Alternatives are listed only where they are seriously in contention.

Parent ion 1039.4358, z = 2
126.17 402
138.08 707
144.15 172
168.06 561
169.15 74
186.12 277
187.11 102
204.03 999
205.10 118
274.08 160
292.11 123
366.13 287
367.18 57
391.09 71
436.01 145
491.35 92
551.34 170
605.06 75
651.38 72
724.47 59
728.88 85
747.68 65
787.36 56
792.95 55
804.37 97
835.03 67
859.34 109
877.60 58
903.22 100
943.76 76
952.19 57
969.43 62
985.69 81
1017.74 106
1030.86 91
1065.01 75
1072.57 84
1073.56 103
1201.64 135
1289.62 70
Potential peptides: {"IC[+57.0215]SC[+57.0215]NEIEGDLHVDC[+57.0215]EK": 0.90}
Modified residues: carbamidomethylation on C2, carbamidomethylation on C4 and carbamidomethylation on C15
Precursor mass error: +0.9 ppm
Bonds covered: 6 of 16
Protein: SLIT and NTRK-like protein 1 (SLITRK1, Q96PX8)
Taxon: Homo sapiens
Neutral mass: 2076.857 Da
Fragment annotation:
b2: 274.08
y3: 436.01
y4: 551.34
y6: 787.36
b7-H2O: 859.34
b7: 877.60
y15^2+: 903.22
y9: 1072.57
y10: 1201.64

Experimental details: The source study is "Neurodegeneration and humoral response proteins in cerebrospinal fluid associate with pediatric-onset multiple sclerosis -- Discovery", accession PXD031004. Sample origin: Homo sapiens. Proteolytic enzyme: trypsin. The experiment used Orbitrap Fusion as its mass spectrometer. Fragment masses are of low resolution, good to about 0.5 m/z.